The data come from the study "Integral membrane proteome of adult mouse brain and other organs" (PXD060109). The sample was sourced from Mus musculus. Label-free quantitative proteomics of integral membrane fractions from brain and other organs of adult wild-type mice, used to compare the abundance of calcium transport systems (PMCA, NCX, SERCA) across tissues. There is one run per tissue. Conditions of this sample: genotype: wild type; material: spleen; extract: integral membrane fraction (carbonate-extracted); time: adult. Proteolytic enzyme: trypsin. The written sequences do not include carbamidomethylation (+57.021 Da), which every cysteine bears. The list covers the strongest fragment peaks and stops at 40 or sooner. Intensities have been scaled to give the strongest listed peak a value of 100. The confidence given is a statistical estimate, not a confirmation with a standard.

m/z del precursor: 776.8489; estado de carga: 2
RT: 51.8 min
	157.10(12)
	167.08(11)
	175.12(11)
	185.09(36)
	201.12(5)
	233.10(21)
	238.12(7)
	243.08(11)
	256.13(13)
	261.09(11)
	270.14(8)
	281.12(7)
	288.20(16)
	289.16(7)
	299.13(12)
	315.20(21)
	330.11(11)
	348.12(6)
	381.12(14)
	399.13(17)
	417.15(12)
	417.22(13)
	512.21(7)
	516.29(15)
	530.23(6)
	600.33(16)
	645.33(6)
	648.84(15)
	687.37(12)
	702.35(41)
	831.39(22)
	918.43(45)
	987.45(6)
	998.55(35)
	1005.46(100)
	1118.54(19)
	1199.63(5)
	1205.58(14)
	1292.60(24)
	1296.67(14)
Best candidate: EMSSLSSEGEVQNR, near certain
Mods: none
Molecular formula: C60H101N19O27S
Precursor mass error: -0.2 ppm
From protein: ATP-binding cassette sub-family C member 3 (Abcc3, B2RX12)
Residues: 901-914
Measured neutral mass: 1551.683 Da
Stretches of unproven order: E1-M2
Fragment assignments:
1005.46  y9
918.43  y8
702.35  y6
1292.60  y12
831.39  y7
233.10  a2
1118.54  y10
516.29  y4
1205.58  y11
417.22  y3
417.15  b4-H2O
243.08  b2-H2O
261.09  b2
175.12  y1
330.11  b3-H2O
289.16  y2
530.23  b5-H2O
987.45  y9-H2O
348.12  b3
645.33  y5
201.12  internal SL
Likely also present: SPAPSNPTLSPSTPAK, charge 2, m/z 776.40; its peaks: b2 185.09, b3 256.13, y3 315.20, y6 600.33, y7 687.37, y10 998.55, y12 1199.63, y13 1296.67